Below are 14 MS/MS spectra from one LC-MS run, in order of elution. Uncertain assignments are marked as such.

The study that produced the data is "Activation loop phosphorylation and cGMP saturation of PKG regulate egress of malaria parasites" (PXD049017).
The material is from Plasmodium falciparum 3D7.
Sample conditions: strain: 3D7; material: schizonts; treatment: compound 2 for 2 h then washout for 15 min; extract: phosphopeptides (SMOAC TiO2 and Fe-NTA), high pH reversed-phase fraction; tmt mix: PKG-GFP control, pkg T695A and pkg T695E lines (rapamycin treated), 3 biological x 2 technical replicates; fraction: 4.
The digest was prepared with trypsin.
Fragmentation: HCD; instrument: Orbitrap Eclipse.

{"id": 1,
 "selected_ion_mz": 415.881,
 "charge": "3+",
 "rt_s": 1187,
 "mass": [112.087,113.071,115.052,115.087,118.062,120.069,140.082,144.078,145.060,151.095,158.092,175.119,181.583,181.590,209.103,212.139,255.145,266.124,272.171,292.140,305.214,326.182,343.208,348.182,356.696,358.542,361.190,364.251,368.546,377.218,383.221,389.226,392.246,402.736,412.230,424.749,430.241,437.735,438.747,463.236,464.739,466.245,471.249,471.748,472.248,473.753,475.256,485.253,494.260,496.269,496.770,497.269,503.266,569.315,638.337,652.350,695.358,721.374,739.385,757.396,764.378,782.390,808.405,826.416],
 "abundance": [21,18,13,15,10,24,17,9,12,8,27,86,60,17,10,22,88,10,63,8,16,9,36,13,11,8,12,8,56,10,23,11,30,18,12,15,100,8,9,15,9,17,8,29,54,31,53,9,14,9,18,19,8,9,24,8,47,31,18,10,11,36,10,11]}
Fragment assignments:
175.119: y(1)+
272.171: y(2)+
343.208: y(3)+
430.241: y(4)+
392.246: b(1)+
158.092: y(1)-NH3+
255.145: y(2)-NH3+
326.182: y(3)-NH3+
412.230: y(4)-H2O+
569.315: y(5)-NH3+
438.747: b(6)-H3PO4++
364.251: a(1)+
383.221: precursor-H3PO4+++
112.087: immonium R-NH3
305.214: intact tag
Shortlist:
#1 (tmtpro)-STS(ph)RSAPR (prob. 50%)
#2 (tmtpro)-ST(ph)SRSAPR (prob. 30%)
#3 (tmtpro)-S(ph)TSRSAPR (prob. 20%)

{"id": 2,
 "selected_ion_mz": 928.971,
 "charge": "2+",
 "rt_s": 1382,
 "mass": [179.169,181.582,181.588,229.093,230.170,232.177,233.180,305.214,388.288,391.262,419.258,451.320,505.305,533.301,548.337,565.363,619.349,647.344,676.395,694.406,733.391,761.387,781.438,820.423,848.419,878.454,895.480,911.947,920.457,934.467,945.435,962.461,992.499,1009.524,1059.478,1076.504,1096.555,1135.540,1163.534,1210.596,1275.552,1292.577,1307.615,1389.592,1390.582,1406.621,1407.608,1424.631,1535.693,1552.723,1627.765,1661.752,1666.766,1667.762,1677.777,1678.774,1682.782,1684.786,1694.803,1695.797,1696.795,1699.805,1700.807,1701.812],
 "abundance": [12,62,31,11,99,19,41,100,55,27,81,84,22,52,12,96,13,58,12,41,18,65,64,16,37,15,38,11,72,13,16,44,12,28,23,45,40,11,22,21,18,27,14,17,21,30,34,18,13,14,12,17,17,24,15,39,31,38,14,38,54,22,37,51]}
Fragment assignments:
451.320: y(1)+
565.363: y(2)+
694.406: y(3)+
781.438: y(4)+
895.480: y(5)+
1009.524: y(6)+
1096.555: y(7)+
1210.596: y(8)+
419.258: b(1)+
533.301: b(2)+
647.344: b(3)+
761.387: b(4)+
848.419: b(5)+
962.461: b(6)+
1076.504: b(7)+
1163.534: b(8)+
1292.577: b(9)+
1406.621: b(10)+
548.337: y(2)-NH3+
676.395: y(3)-H2O+
878.454: y(5)-NH3+
992.499: y(6)-NH3+
1307.615: y(9)-NH3+
945.435: b(6)-NH3+
1059.478: b(7)-NH3+
1275.552: b(9)-NH3+
1389.592: b(10)-NH3+
391.262: a(1)+
505.305: a(2)+
619.349: a(3)+
733.391: a(4)+
820.423: a(5)+
934.467: a(6)+
1135.540: a(8)+
920.457: precursor-NH3++
229.093: int NN
305.214: intact tag
Shortlist:
#1 (tmtpro)-NNNNSNNSENK(tmtpro) (prob. 99%)
Modifications: a TMTpro tag on the N-terminus and a TMTpro tag on K11 | Elemental formula: C61[13C]14H123N21[15N]4O29 | Theoretical neutral mass: 1855.9270 Da | Backbone bonds with an ion: 10 of 10 | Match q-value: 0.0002 | Residues the ladder does not order: none

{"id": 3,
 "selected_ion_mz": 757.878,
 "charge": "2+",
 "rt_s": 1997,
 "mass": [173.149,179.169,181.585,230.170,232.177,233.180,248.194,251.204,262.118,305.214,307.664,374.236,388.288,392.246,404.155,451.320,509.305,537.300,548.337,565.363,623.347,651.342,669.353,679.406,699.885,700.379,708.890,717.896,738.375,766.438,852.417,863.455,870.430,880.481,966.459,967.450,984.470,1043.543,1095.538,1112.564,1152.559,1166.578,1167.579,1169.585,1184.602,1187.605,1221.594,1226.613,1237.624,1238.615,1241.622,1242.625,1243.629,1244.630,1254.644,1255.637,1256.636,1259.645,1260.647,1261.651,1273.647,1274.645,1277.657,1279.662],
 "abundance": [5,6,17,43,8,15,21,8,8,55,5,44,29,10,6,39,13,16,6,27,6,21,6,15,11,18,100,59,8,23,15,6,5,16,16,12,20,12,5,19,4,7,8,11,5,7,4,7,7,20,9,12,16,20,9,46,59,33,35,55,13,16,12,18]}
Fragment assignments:
451.320: y(1)+
565.363: y(2)+
679.406: y(3)+
766.438: y(4)+
880.481: y(5)+
1043.543: y(6)+
548.337: y(2)-NH3+
863.455: y(5)-NH3+
537.300: b(2)-H3PO4+
651.342: b(3)-H3PO4+
738.375: b(4)-H3PO4+
852.417: b(5)-H3PO4+
966.459: b(6)-H3PO4+
708.890: precursor-H3PO4++
305.214: intact tag
Shortlist:
#1 (tmtpro)-S(ph)YNSNNK(tmtpro) (prob. 99%)
Modifications: a TMTpro tag on the N-terminus, phosphorylation on S1 and a TMTpro tag on K7 | Elemental formula: C49[13C]14H102N13[15N]4O23P | Theoretical neutral mass: 1513.7423 Da | Backbone bonds with an ion: 6 of 6 | Residues the ladder does not order: none

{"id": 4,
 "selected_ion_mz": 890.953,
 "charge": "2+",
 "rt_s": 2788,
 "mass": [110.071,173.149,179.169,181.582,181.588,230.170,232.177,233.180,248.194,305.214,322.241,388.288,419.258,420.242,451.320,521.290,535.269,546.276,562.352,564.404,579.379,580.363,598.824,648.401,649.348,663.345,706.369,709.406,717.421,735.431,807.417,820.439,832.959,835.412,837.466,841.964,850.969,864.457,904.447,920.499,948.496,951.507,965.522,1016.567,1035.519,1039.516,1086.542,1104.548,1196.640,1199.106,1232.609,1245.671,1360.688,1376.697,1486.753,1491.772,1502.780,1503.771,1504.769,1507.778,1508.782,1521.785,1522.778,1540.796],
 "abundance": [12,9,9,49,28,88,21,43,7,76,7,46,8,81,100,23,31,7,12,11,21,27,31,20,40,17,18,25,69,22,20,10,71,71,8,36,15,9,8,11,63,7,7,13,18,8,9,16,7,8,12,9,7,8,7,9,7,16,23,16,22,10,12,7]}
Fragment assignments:
451.320: y(1)+
579.379: y(2)+
420.242: b(1)+
521.290: b(2)+
649.348: b(3)+
706.369: b(4)+
835.412: b(5)+
948.496: b(6)+
1035.519: b(7)+
562.352: y(2)-NH3+
648.401: y(3)-H3PO4+
735.431: y(4)-H3PO4+
1104.548: b(8)-H3PO4+
1232.609: b(9)-H3PO4+
807.417: a(5)+
920.499: a(6)+
841.964: precursor-H3PO4++
305.214: intact tag
Shortlist:
#1 (tmtpro)-DTQGELSS(ph)QK(tmtpro) (prob. 98%)
Modifications: a TMTpro tag on the N-terminus, phosphorylation on S8 and a TMTpro tag on K10 | Elemental formula: C59[13C]14H124N15[15N]4O29P | Theoretical neutral mass: 1779.8901 Da | Backbone bonds with an ion: 9 of 9 | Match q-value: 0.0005 | Residues the ladder does not order: none

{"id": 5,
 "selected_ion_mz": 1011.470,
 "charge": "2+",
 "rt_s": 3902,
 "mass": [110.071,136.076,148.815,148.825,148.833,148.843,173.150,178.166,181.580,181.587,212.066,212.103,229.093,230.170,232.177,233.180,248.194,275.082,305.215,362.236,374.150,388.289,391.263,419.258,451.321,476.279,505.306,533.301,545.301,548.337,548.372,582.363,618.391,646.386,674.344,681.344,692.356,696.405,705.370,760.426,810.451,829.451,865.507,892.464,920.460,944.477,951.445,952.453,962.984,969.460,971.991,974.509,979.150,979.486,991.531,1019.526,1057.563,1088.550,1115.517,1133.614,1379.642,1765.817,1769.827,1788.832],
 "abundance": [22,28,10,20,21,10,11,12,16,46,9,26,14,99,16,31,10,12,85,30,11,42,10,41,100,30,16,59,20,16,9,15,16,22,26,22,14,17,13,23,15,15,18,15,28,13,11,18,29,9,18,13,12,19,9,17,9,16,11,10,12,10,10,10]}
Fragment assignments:
451.321: y(1)+
582.363: y(2)+
696.405: y(3)+
810.451: y(4)+
362.236: b(1)+
476.279: b(2)+
545.301: b(3)-H3PO4+
674.344: b(4)-H3PO4+
951.445: b(6)-H3PO4+
136.076: immonium Y
305.215: intact tag
Shortlist:
#1 (tmtpro)-GNS(ph)EYNYNNMK(tmtpro) (prob. 65%)
#2 (tmtpro)-GNSEYNY(ph)NNMK(tmtpro) (prob. 30%)

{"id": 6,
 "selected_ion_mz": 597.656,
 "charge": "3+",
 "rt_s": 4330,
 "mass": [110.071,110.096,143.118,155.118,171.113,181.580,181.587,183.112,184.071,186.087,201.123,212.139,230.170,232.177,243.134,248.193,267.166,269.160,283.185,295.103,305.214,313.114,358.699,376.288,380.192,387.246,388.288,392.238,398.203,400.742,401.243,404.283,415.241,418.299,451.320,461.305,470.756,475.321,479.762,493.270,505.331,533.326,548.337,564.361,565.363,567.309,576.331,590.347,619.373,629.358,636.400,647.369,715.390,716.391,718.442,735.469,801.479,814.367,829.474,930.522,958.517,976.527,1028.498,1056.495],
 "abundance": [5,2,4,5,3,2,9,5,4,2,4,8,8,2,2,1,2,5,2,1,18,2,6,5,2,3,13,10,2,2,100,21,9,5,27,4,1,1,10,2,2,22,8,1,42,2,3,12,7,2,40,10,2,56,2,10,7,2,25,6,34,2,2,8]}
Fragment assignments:
451.320: y(1)+
565.363: y(2)+
283.185: y(2)++
636.400: y(3)+
735.469: y(4)+
404.283: b(1)+
533.326: b(2)+
590.347: b(3)+
647.369: b(4)+
814.367: b(5)+
1056.495: b(7)+
548.337: y(2)-NH3+
619.373: y(3)-NH3+
718.442: y(4)-NH3+
629.358: b(4)-H2O+
716.391: b(5)-H3PO4+
829.474: b(6)-H3PO4+
958.517: b(7)-H3PO4+
376.288: a(1)+
505.331: a(2)+
1028.498: a(7)+
143.118: int VA-CO
171.113: int VA
186.087: int AN
243.134: int LE
305.214: intact tag
Shortlist:
#1 (tmtpro)-VEGGS(ph)LEVANK(tmtpro) (prob. 99%)
Modifications: a TMTpro tag on the N-terminus, phosphorylation on S5 and a TMTpro tag on K11 | Elemental formula: C62[13C]14H130N15[15N]4O27P | Theoretical neutral mass: 1789.9472 Da | Backbone bonds with an ion: 9 of 10 | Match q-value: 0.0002 | Residues the ladder does not order: L6-E7

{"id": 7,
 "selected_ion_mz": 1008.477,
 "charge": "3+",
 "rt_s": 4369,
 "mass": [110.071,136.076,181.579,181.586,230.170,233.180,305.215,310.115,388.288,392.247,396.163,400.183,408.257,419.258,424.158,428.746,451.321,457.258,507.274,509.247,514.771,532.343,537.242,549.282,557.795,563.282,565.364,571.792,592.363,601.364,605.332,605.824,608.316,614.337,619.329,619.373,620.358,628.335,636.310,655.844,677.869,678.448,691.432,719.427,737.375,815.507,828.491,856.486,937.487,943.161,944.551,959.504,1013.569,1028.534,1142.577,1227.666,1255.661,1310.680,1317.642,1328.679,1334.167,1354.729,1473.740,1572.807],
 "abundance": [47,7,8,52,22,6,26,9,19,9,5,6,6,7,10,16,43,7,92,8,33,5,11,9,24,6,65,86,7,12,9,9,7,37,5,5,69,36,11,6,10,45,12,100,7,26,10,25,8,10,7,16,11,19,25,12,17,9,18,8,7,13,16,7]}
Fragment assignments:
451.321: y(1)+
565.364: y(2)+
678.448: y(3)+
815.507: y(4)+
408.257: y(4)++
944.551: y(5)+
392.247: b(1)+
507.274: b(2)+
620.358: b(3)+
719.427: b(4)+
856.486: b(5)+
428.746: b(5)++
457.258: b(6)++
1028.534: b(7)+
514.771: b(7)++
1142.577: b(8)+
571.792: b(8)++
1255.661: b(9)+
628.335: b(9)++
1354.729: b(10)+
677.869: b(10)++
1013.569: y(6)-H3PO4+
563.282: b(8)-NH3++
619.329: b(9)-H2O++
592.363: a(3)+
691.432: a(4)+
828.491: a(5)+
1227.666: a(9)+
310.115: int HGD
400.183: int GDNI
424.158: int HGDN
110.071: immonium H
136.076: immonium Y
305.215: intact tag
Shortlist:
#1 (tmtpro)-SDIVHGDNIVYS(ph)NNS(ph)EHLNK(tmtpro) (prob. 45%)
#2 (tmtpro)-SDIVHGDNIVY(ph)SNNS(ph)EHLNK(tmtpro) (prob. 45%)
#3 (tmtpro)-SDIVHGDNIVY(ph)S(ph)NNSEHLNK(tmtpro) (prob. 5%)

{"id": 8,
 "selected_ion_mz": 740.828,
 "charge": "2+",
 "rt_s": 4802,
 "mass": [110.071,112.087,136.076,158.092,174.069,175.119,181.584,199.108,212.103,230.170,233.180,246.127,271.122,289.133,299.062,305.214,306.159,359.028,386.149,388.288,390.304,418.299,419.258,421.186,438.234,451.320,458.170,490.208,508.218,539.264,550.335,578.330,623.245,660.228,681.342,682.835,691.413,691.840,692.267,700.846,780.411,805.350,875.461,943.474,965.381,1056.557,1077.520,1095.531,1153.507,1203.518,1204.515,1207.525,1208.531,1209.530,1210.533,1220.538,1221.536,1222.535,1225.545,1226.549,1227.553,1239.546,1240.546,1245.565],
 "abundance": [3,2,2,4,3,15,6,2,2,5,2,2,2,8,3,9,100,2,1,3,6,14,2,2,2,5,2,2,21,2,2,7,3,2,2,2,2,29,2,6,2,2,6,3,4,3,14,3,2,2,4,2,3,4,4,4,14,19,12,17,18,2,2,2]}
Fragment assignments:
175.119: y(1)+
306.159: y(2)+
421.186: y(3)+
508.218: y(4)+
623.245: y(5)+
418.299: b(1)+
578.330: b(2)+
691.413: b(3)+
158.092: y(1)-NH3+
289.133: y(2)-NH3+
490.208: y(4)-H2O+
692.267: y(6)-H3PO4+
805.350: y(7)-H3PO4+
965.381: y(8)-H3PO4+
875.461: b(5)-H3PO4+
1077.520: b(7)-H3PO4+
390.304: a(1)+
550.335: a(2)+
691.840: precursor-H3PO4++
112.087: immonium R-NH3
305.214: intact tag
Shortlist:
#1 (tmtpro)-LC(cam)LS(ph)DSDMR (prob. 99%)
Modifications: a TMTpro tag on the N-terminus, carbamidomethylation on C2 and phosphorylation on S4 | Elemental formula: C50[13C]7H99N14[15N]2O23PS2 | Theoretical neutral mass: 1479.6424 Da | Backbone bonds with an ion: 8 of 8 | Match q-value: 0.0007 | Residues the ladder does not order: none

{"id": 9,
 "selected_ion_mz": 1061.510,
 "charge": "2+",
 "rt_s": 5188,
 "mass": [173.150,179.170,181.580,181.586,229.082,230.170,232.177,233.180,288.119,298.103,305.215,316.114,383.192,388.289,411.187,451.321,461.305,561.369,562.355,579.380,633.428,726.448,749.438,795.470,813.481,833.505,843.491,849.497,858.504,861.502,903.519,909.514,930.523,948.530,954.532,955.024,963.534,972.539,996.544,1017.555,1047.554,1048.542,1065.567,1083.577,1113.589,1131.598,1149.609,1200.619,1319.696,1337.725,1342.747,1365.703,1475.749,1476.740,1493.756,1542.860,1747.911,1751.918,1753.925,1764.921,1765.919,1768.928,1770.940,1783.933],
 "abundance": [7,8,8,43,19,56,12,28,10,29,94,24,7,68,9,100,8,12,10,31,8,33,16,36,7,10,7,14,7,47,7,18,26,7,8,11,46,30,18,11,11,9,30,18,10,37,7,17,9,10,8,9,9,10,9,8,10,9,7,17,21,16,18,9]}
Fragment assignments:
451.321: y(1)+
579.380: y(2)+
726.448: y(3)+
229.082: b(2)+
316.114: b(3)+
861.502: b(5)+
561.369: y(2)-H2O+
562.355: y(2)-NH3+
795.470: y(4)-H3PO4+
909.514: y(5)-H3PO4+
996.544: y(6)-H3PO4+
298.103: b(3)-H2O+
411.187: b(4)-H2O+
843.491: b(5)-H2O+
930.523: b(6)-H3PO4+
1017.555: b(7)-H3PO4+
1131.598: b(8)-H3PO4+
288.119: a(3)+
833.505: a(5)+
633.428: int SIK(tmtpro)
305.215: intact tag
Shortlist:
#1 (ac)-ADSIK(tmtpro)S(ph)SNS(ph)FQK(tmtpro) (prob. 55%)
#2 (ac)-ADSIK(tmtpro)SS(ph)NS(ph)FQK(tmtpro) (prob. 30%)
#3 (ac)-ADS(ph)IK(tmtpro)SSNS(ph)FQK(tmtpro) (prob. 10%)

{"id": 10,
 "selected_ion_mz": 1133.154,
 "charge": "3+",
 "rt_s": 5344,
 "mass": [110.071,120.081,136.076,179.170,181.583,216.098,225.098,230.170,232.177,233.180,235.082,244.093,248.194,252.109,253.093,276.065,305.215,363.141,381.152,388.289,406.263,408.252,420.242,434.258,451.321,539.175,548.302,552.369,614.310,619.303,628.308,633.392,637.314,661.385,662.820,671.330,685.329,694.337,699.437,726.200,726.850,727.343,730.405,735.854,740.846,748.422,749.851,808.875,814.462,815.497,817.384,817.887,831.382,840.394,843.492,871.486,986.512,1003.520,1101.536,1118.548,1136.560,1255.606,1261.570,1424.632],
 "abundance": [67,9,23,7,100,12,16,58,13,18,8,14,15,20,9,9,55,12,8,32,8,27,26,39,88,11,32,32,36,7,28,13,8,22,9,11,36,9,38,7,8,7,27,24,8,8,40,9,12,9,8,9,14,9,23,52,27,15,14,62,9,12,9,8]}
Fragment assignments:
451.321: y(1)+
552.369: y(2)+
699.437: y(3)+
814.462: y(4)+
871.486: y(5)+
434.258: b(1)+
548.302: b(2)+
661.385: b(3)+
730.405: b(4)-H3PO4+
843.492: b(5)-H3PO4+
1003.520: b(6)-H3PO4+
1118.548: b(7)-H3PO4+
1255.606: b(8)-H3PO4+
628.308: b(8)-H3PO4++
685.329: b(9)-H3PO4++
749.851: b(10)-H3PO4++
831.382: b(11)-H3PO4++
406.263: a(1)+
633.392: a(3)+
216.098: int TN
225.098: int DH-CO
244.093: int NE
252.109: int HN
253.093: int DH
276.065: int C(cam)D
363.141: int HNE-H2O
381.152: int HNE
110.071: immonium H
120.081: immonium F
136.076: immonium Y
305.215: intact tag
Shortlist:
#1 (tmtpro)-ENLS(ph)LC(cam)DHNEYTNYC(cam)DNGDFTK(tmtpro) (prob. 90%)
Modifications: a TMTpro tag on the N-terminus, phosphorylation on S4, carbamidomethylation on C6, carbamidomethylation on C15 and a TMTpro tag on K22 | Elemental formula: C128[13C]14H212N33[15N]4O53PS2 | Theoretical neutral mass: 3396.4561 Da | Backbone bonds with an ion: 8 of 21 | Residues the ladder does not order: S4-N17

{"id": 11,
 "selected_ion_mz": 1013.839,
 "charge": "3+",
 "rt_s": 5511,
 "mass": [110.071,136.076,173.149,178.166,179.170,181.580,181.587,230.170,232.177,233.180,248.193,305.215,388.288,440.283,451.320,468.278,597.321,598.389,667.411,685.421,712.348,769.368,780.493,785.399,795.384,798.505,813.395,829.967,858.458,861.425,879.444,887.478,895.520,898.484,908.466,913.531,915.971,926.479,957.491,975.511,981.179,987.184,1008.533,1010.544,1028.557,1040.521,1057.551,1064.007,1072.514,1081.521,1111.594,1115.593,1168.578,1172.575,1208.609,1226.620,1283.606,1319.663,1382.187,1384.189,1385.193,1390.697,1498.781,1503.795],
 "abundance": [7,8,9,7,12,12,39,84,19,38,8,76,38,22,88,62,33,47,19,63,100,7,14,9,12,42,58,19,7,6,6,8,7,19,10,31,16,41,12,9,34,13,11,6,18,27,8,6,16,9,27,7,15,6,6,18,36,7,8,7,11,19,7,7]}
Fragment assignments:
451.320: y(1)+
598.389: y(2)+
685.421: y(3)+
798.505: y(4)+
913.531: y(5)+
1028.557: y(6)+
468.278: b(1)+
597.321: b(2)+
712.348: b(3)+
813.395: b(4)+
926.479: b(5)+
1040.521: b(6)+
1168.578: b(7)+
1283.606: b(8)+
858.458: b(9)++
915.971: b(10)++
667.411: y(3)-H2O+
780.493: y(4)-H2O+
895.520: y(5)-H2O+
1010.544: y(6)-H2O+
1111.594: y(7)-H3PO4+
1226.620: y(8)-H3PO4+
829.967: y(9)-H3PO4++
887.478: y(10)-H3PO4++
1008.533: y(12)-H3PO4++
1115.593: y(14)-H3PO4++
795.384: b(4)-H2O+
908.466: b(5)-H2O+
957.491: b(11)-H3PO4++
1072.514: b(13)-H3PO4++
1172.575: b(15)-H3PO4++
440.283: a(1)+
785.399: a(4)+
898.484: a(5)+
981.179: precursor-H3PO4+++
136.076: immonium Y
305.215: intact tag
Shortlist:
#1 (tmtpro)-YEDTINQDK(tmtpro)DT(ph)DDISFK(tmtpro) (prob. 99%)
Modifications: a TMTpro tag on the N-terminus, a TMTpro tag on K9, phosphorylation on T11 and a TMTpro tag on K17 | Elemental formula: C111[13C]21H207N24[15N]6O48P | Theoretical neutral mass: 3038.4943 Da | Backbone bonds with an ion: 16 of 16 | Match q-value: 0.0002 | Residues the ladder does not order: none

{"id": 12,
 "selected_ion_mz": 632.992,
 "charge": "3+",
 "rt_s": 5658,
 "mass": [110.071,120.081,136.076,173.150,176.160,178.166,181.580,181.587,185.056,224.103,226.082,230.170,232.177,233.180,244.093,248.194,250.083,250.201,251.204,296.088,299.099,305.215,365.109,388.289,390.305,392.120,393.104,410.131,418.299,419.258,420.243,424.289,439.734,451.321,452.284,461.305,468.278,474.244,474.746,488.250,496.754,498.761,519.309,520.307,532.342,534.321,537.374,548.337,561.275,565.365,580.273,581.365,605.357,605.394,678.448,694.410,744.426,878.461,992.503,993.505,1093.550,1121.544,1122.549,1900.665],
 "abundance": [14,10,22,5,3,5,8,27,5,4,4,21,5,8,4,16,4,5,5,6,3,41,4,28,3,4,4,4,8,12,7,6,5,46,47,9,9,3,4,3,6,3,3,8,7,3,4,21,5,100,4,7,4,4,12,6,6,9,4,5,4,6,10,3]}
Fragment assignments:
451.321: y(1)+
678.448: y(3)+
452.284: b(1)+
565.365: b(2)+
694.410: b(3)+
548.337: y(2)-NH3+
878.461: b(5)-H3PO4+
992.503: b(6)-H3PO4+
1121.544: b(7)-H3PO4+
424.289: a(1)+
537.374: a(2)+
226.082: int NE-H2O
244.093: int NE
392.120: int LES(ph)-H2O
410.131: int LES(ph)
120.081: immonium F
305.215: intact tag
993.505: b(6)-H3PO4+ isotope
Shortlist:
#1 (tmtpro)-FLES(ph)DNEINK(tmtpro) (prob. 99%)
Modifications: a TMTpro tag on the N-terminus, phosphorylation on S4 and a TMTpro tag on K10 | Elemental formula: C68[13C]14H132N15[15N]4O29P | Theoretical neutral mass: 1895.9527 Da | Backbone bonds with an ion: 5 of 9 | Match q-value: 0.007 | Residues the ladder does not order: S4-E7, I8-N9

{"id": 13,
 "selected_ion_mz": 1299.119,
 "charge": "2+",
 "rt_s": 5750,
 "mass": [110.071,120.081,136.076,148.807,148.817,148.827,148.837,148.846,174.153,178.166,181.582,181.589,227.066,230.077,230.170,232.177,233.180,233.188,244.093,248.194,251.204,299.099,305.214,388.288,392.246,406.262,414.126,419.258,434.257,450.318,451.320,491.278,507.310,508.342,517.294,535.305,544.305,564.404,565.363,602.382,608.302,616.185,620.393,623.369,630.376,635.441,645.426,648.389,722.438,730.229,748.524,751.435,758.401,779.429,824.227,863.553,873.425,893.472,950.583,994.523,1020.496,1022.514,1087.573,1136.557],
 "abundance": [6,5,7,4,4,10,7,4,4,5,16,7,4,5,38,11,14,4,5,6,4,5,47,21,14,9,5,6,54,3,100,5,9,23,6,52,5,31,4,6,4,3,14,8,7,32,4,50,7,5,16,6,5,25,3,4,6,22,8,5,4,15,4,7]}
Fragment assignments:
451.320: y(1)+
564.404: y(2)+
635.441: y(3)+
748.524: y(4)+
863.553: y(5)+
950.583: y(6)+
434.257: b(1)+
535.305: b(2)+
648.389: b(3)+
779.429: b(4)+
893.472: b(5)+
1022.514: b(6)+
1136.557: b(7)+
517.294: b(2)-H2O+
630.376: b(3)-H2O+
406.262: a(1)+
507.310: a(2)+
620.393: a(3)+
751.435: a(4)+
994.523: a(6)+
230.077: int DN
244.093: int NE
305.214: intact tag
Shortlist:
#1 (tmtpro)-ETLMNENS(ph)DNDSDIAIK(tmtpro) (prob. 95%)
Modifications: a TMTpro tag on the N-terminus, phosphorylation on S8 and a TMTpro tag on K17 | Elemental formula: C92[13C]14H176N23[15N]4O43PS | Theoretical neutral mass: 2596.2225 Da | Backbone bonds with an ion: 13 of 16 | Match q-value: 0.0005 | Residues the ladder does not order: S8-D11

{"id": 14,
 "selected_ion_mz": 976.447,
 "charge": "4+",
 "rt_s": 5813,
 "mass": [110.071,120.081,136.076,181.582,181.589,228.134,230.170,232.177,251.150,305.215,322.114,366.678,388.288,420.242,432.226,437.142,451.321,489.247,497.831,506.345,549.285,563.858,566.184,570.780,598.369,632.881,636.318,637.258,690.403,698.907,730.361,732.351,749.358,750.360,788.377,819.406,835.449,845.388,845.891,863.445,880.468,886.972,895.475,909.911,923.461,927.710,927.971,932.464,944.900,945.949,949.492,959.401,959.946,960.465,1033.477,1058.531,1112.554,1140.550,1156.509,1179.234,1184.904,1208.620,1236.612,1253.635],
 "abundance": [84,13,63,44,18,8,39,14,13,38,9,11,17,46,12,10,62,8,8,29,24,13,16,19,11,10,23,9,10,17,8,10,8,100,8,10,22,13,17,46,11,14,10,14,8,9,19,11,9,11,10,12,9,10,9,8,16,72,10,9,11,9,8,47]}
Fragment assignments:
451.321: y(1)+
506.345: y(3)++
563.858: y(4)++
420.242: b(1)+
549.285: b(2)+
636.318: b(3)+
750.360: b(4)+
863.445: b(5)+
1140.550: b(7)+
1253.635: b(8)+
497.831: y(3)-NH3++
598.369: y(5)-H3PO4++
698.907: y(7)-H3PO4++
895.475: y(10)-H3PO4++
732.351: b(4)-H2O+
960.465: b(6)-NH3+
1236.612: b(8)-NH3+
730.361: b(10)-H3PO4++
845.388: b(12)-H3PO4++
909.911: b(13)-H3PO4++
835.449: a(5)+
1112.554: a(7)+
228.134: int NL
251.150: int LH
110.071: immonium H
120.081: immonium F
136.076: immonium Y
305.215: intact tag
845.891: b(12)-H3PO4++ isotope
Shortlist:
#1 (tmtpro)-DESNLNYLHS(ph)DDEVFMDNSS(ph)DQK(tmtpro)K(tmtpro) (prob. 85%)
#2 (tmtpro)-DESNLNYLHS(ph)DDEVFMDNS(ph)SDQK(tmtpro)K(tmtpro) (prob. 15%)
Modifications: a TMTpro tag on the N-terminus, phosphorylation on S10, phosphorylation on S20, a TMTpro tag on K23 and a TMTpro tag on K24 | Elemental formula: C141[13C]21H253N35[15N]6O63P2S | Theoretical neutral mass: 3901.7576 Da | Backbone bonds with an ion: 10 of 23 | Residues the ladder does not order: N6-Y7, H9-S20, Q22-K23